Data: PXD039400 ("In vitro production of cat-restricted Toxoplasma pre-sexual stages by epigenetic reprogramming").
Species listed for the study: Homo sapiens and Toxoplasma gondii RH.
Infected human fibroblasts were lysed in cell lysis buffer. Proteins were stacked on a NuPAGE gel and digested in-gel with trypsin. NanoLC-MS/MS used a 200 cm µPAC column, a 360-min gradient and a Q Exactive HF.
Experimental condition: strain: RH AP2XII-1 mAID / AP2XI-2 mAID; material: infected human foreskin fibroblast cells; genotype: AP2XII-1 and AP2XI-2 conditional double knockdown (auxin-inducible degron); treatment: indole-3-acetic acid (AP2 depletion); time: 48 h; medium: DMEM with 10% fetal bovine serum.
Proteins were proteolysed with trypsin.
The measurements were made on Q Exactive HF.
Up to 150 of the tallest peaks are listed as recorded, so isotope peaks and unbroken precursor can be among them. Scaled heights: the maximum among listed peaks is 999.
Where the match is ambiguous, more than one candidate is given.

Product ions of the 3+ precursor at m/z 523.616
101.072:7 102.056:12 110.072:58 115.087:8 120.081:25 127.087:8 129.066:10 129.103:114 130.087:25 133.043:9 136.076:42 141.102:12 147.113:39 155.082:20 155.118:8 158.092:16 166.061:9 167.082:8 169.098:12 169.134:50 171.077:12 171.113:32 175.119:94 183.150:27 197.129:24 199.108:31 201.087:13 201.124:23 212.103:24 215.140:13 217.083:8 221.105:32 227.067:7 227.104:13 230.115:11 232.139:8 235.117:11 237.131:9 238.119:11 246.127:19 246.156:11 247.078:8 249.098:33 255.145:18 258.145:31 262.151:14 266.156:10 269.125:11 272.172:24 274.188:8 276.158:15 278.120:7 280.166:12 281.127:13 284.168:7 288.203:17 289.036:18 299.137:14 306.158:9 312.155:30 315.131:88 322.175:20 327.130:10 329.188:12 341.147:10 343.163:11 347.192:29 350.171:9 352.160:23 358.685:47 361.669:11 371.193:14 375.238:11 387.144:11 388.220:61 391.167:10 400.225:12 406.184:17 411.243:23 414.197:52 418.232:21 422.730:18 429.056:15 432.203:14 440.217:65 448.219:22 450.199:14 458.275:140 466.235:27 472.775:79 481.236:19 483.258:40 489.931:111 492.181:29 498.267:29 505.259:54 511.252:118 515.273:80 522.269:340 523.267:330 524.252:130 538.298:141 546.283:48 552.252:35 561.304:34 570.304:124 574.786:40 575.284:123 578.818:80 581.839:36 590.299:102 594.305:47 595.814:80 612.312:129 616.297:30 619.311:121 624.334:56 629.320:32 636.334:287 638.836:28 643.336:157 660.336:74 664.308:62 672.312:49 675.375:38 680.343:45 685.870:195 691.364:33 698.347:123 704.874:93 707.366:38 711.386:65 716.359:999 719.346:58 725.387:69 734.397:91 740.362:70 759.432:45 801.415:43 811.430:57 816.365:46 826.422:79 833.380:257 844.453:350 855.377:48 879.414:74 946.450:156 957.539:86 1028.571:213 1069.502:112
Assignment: TPVDQALKPNSAAEK 99%
Modifications: none | Explained intensity: 45% | Cleavages seen: 14 of 14 | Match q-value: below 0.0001 | Protein match: La domain protein (BN1205_015960, B9Q5F3) | Location: 347-361 | Protein's organism: Toxoplasma gondii | Neutral mass: 1567.826 Da | Order not fixed by the main ion series: none
Labelled peaks:
101.072	imm Q
102.056	imm E
129.103	y1-H2O
130.087	y1-NH3
147.113	y1
169.134	int PV-CO
171.113	a2
197.129	int PV
199.108	b2
201.087	int AE
212.103	int PN
230.115	int SAA
258.145	y2-H2O
276.158	y2
280.166	b3-H2O
281.127	int PNS-H2O
299.137	int PNS
312.155	int PVD
315.131	int DQA
329.188	y3-H2O
343.163	int VDQ
347.192	y3
350.171	y7-NH3++
358.685	y7++
400.225	y4-H2O
414.197	int VDQA
418.232	y4
422.730	y8++
440.217	int PVDQ
489.931	y14+++
505.259	y5
511.252	int PVDQA
570.304	y11-NH3++
578.818	y11++
619.311	y6
624.334	int PVDQAL
636.334	y12++
638.836	b13-NH3++
685.870	y13++
698.347	y7-H2O
707.366	b7-H2O
716.359	y7
725.387	b7
734.397	y14++
844.453	y8
957.539	y9
1028.571	y10